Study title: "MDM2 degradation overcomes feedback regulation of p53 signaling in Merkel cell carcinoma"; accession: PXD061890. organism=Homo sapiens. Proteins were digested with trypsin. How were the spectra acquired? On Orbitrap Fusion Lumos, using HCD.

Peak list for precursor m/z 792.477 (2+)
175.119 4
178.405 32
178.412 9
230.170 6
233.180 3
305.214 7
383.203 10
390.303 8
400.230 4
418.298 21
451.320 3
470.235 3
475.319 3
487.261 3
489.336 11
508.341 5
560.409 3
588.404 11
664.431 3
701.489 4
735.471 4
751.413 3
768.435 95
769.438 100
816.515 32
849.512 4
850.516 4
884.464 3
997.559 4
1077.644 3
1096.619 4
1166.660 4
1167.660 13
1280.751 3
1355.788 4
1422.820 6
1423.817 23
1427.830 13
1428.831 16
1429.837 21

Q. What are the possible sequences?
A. (tmtpro)-LAVLDPALSPQR
Certainty: 99%

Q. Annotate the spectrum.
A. y1 at 175.12; y3 at 400.23; y4 at 487.26; y7 at 768.44; y11 at 1166.66; b1 at 418.30; b2 at 489.34; b3 at 588.40; b4 at 701.49; b5 at 816.52; y3-NH3 at 383.20; y4-NH3 at 470.24; y7-NH3 at 751.41; a1 at 390.30; a3 at 560.41; whole tag at 305.21

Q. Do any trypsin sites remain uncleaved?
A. Missed sites: 0.

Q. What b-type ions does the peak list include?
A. b1, b2, b3, b4 and b5.